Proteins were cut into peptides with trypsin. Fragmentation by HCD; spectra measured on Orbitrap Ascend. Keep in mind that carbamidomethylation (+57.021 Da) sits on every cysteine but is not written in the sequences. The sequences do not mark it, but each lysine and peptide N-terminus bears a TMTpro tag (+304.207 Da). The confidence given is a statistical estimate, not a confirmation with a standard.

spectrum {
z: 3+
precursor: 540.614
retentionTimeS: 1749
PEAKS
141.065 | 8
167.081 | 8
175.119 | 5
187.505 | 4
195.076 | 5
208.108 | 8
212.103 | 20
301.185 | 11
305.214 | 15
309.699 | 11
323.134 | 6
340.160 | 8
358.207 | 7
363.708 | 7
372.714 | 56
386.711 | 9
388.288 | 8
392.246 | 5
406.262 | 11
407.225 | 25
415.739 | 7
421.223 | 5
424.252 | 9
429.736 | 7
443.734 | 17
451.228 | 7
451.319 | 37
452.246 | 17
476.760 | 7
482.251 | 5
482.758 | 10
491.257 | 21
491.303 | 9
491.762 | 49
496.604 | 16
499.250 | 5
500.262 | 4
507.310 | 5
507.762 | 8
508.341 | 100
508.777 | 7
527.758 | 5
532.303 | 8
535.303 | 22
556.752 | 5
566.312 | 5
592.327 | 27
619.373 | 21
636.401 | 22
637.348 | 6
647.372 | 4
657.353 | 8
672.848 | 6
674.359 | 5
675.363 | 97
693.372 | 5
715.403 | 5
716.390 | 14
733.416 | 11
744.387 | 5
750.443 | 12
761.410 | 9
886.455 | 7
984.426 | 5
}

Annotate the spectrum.
212.103 -> int(PN); 305.214 -> intact tag; 340.160 -> int(PNQ); 406.262 -> b1; 415.739 -> y5-NH3++; 424.252 -> y5++; 451.319 -> y1; 507.310 -> a2; 508.341 -> y2; 535.303 -> b2; 592.327 -> b3; 619.373 -> y3-NH3; 636.401 -> y3; 675.363 -> b4-H3PO4; 733.416 -> y4-NH3; 750.443 -> y4; 886.455 -> b6-H3PO4

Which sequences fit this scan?
#1 TEGT[Phospho]PNQGK (confidence 0.99)

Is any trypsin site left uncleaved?
No site was missed.

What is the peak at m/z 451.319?
Peak m/z 451.319 -> y1: the last residue (K), charge 1+.

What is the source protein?
Ribosome-binding protein 1 (RRBP1, Q9P2E9), residues 232 to 240.